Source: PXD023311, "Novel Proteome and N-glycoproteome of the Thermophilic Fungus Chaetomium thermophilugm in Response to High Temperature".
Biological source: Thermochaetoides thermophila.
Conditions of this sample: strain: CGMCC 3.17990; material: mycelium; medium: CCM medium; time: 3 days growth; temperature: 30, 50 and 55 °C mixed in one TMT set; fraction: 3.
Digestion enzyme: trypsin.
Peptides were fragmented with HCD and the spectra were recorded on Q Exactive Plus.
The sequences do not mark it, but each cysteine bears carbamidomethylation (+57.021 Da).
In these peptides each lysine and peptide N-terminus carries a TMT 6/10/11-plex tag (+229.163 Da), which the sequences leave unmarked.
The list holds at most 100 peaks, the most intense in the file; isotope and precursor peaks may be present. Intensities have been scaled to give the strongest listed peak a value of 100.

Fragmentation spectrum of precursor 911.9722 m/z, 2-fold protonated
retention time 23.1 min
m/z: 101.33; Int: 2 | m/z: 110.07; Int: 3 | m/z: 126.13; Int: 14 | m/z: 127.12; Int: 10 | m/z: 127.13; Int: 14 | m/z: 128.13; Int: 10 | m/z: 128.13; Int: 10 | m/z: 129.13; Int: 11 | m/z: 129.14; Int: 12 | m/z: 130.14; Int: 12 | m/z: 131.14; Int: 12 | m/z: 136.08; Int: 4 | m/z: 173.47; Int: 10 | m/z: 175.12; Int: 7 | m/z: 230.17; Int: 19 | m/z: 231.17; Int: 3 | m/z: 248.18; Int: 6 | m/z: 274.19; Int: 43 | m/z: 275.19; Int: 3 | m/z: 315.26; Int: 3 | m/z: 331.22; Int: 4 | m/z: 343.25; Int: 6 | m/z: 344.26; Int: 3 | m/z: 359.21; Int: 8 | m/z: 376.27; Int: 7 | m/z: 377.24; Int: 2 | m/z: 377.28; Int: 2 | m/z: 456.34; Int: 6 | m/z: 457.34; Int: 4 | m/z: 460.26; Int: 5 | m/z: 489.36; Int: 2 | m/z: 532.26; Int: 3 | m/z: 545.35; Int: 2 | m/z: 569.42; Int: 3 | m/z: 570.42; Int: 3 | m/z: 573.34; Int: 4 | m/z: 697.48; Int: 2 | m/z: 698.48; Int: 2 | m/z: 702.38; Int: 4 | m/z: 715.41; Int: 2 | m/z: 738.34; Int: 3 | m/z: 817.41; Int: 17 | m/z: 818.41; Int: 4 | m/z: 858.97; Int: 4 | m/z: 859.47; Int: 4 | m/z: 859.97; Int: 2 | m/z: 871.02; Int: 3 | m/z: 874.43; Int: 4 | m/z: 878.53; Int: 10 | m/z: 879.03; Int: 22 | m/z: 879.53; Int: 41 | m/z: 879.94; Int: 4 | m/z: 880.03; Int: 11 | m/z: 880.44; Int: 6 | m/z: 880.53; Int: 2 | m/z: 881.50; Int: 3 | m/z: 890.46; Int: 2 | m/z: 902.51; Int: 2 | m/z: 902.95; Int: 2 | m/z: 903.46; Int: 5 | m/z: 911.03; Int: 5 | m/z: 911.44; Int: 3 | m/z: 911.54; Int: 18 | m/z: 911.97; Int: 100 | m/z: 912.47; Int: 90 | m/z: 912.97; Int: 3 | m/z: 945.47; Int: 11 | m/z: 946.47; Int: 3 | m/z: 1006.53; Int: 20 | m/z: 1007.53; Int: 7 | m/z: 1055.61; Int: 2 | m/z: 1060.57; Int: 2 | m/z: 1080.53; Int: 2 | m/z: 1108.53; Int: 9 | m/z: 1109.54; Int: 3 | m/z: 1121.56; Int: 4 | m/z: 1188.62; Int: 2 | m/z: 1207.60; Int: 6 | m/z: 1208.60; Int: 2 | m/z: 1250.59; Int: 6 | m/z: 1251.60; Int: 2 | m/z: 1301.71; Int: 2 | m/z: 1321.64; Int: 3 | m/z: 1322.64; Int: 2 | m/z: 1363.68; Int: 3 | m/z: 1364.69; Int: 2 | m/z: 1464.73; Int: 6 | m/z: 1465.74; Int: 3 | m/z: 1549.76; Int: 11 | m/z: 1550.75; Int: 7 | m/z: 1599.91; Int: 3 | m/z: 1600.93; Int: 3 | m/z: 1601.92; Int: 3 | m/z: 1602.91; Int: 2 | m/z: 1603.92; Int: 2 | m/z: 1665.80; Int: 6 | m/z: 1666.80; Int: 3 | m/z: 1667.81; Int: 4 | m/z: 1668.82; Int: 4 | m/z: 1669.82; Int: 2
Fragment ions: y(1) (175.12); y(2) (274.19); y(6) (715.41); y(9) (1006.53); y(10) (1121.56); y(11) (1250.59); y(12) (1363.68); y(13) (1464.73); b(1) (359.21); b(2) (460.26); b(3) (573.34); b(4) (702.38); b(5) (817.41); b(6) (874.43); b(7) (945.47); b(8) (1108.53); b(9) (1207.60); b(10) (1321.64); b(12) (1549.76); a(1) (331.22); a(3) (545.35); a(8) (1080.53); precursor-NH3²⁺ (903.46); precursor²⁺ (911.97); immonium Y (136.08); cleaved tag (230.17); tag reporter (126.13); tag reporter (127.12); tag reporter (127.13); tag reporter (128.13); tag reporter (128.13); tag reporter (129.13); tag reporter (129.14); tag reporter (130.14); tag reporter (131.14); cleaved tag iso1 (231.17); y(2) iso1 (275.19); b(5) iso1 (818.41); precursor²⁺ iso1 (912.47); precursor²⁺ iso2 (912.97); b(7) iso1 (946.47); y(9) iso1 (1007.53); b(8) iso1 (1109.54); b(9) iso1 (1208.60); y(11) iso1 (1251.60); b(10) iso1 (1322.64); y(12) iso1 (1364.69); y(13) iso1 (1465.74); b(12) iso1 (1550.75)
First choice: ETIEDGAYVNLDVR
Reliability: 99%
Other contenders: nothing close
Chemical formula: C76[13C]4H128N19[15N]O28
Precursor error: -0.7 ppm
Intensity explained: 68%
Protein match: Phosphatidylglycerol/phosphatidylinositol transfer protein (CTHT_0030370, G0S3R7)
Location: 74-87
Measured neutral mass: 1821.930 Da
Order not fixed by the main ion series: L11-D12